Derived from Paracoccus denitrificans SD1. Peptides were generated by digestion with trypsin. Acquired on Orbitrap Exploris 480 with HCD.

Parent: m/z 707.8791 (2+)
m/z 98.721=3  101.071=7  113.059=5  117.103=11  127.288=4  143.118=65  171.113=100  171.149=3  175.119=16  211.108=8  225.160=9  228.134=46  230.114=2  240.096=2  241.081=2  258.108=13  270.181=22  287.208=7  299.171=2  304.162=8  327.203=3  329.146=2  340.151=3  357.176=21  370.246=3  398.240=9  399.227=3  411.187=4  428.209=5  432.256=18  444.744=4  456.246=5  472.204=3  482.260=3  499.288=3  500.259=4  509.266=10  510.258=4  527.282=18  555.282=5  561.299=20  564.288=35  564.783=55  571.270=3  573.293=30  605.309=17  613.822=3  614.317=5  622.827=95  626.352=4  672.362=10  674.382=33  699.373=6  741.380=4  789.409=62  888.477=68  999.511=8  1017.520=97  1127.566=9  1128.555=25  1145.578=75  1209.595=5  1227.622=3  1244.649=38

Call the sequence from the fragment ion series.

From precursor m/z 707.8791 and charge 2+, the neutral mass comes to 1413.744 Da.

Here is the y series, read from the C-terminus and starting from water plus a proton (19.018):
y1 175.119: +156.101 = R
y2 304.162: +129.043 = E
y3 432.256: +128.094 = K
y4 561.299: +129.043 = E
y5 674.382: +113.083 = L/I
y6 789.409: +115.027 = D
y7 888.477: +99.068 = V
y8 1017.520: +129.043 = E
y9 1145.578: +128.058 = Q
y10 1244.649: +99.071 = V
The last y ion falls 170.10 short of MH+, which corresponds to a gap consistent with A + V, or G + L/I

The b series is read from the N-terminus and starts from a proton (1.007):
b2 171.113: +170.106 = a gap consistent with A + V, or G + L/I
b3 270.181: +99.068 = V
b4 398.240: +128.059 = Q
b5 527.282: +129.042 = E
b6 626.352: +99.070 = V
b7 741.380: +115.028 = D

That gives {170.106}VQEVDLEKER; these steps do not settle the rest. Leu and Ile weigh the same, so both are written L.

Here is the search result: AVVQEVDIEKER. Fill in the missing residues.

The gap of 170.106 is AV, calculated 170.106.
Calculated mass 1413.746 Da; observed 1413.744 Da.

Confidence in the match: near certain
Ion assignments:
Imm-Q 101.071
a2 143.118
b2 171.113
y1 175.119
internal-VQ 228.134
internal-QE-CO 230.114
internal-QE-H2O 240.096
internal-QE 258.108
b3 270.181
y2 304.162
internal-VVQ 327.203
internal-VQE 357.176
a4 370.246
b4 398.240
y3 432.256
y7^2+ 444.744
internal-VVQE 456.246
internal-QEVD 472.204
a5 499.288
y8-H2O^2+ 500.259
y8^2+ 509.266
b5-NH3 510.258
b5 527.282
y4 561.299
y9-H2O^2+ 564.288
y9-NH3^2+ 564.783
y9^2+ 573.293
y10-H2O^2+ 613.822
y10-NH3^2+ 614.317
y10^2+ 622.827
b6 626.352
y11^2+ 672.362
y5 674.382
parent-NH3^2+ 699.373
b7 741.380
y6 789.409
y7 888.477
y8-H2O 999.511
y8 1017.520
y9-H2O 1127.566
y9-NH3 1128.555
y9 1145.578
y10-NH3 1227.622
y10 1244.649